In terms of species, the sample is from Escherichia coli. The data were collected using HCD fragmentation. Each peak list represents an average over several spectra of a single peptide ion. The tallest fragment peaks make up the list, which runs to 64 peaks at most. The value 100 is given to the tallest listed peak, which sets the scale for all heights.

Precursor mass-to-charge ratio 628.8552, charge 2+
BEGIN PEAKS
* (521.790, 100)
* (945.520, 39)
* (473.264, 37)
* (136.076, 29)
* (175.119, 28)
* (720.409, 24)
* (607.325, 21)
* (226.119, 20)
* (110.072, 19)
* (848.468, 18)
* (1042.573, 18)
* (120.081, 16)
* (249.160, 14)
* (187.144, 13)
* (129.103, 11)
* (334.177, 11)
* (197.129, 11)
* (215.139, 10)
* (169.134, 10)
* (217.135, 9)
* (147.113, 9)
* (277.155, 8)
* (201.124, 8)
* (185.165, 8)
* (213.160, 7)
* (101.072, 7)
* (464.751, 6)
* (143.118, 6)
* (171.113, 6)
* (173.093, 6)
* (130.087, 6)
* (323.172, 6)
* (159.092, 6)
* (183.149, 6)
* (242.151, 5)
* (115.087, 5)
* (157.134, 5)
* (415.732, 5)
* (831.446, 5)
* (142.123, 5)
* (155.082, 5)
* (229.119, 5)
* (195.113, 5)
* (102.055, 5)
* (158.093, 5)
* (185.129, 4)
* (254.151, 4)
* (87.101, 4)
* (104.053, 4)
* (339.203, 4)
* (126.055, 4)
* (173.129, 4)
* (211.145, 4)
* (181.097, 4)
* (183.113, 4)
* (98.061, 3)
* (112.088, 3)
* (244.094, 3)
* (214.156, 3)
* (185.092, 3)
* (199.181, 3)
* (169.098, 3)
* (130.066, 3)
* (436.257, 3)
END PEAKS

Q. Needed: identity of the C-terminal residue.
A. Arginine [R].

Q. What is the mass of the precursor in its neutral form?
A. Subtract 1.00728 from the m/z and multiply the result by 2: 1255.696 Da.

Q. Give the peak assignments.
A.
175.119: y1 +R
607.325: y5
720.409: y6 +I
848.468: y7 +Q
945.520: y8 +P
473.264: y8²⁺
1042.573: y9 +P
521.790: y9²⁺
215.139: b2 +LT
158.093: y1-NH3
831.446: y7-NH3
415.732: y7-H2O²⁺
464.751: y8-NH3²⁺
197.129: b2-H2O
187.144: a2
173.129: internal IS-CO
183.113: internal IS-H2O
195.113: internal PP
201.124: internal IS
214.156: internal QI-CO
226.119: internal PQ
242.151: internal QI
323.172: internal PPQ
339.203: internal PQI
436.257: internal PPQI
101.072: Q immonium
104.053: M immonium
112.088: R-NH3 immonium

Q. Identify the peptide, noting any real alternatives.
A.
1. LTPPQISTLMR (0.99)

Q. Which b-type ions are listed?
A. b2.

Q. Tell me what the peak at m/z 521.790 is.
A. Peak m/z 521.790 -> y9²⁺: the last 9 residues (PPQISTLMR), charge 2+.

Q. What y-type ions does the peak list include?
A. y1, y5, y6, y7, y8 and y9.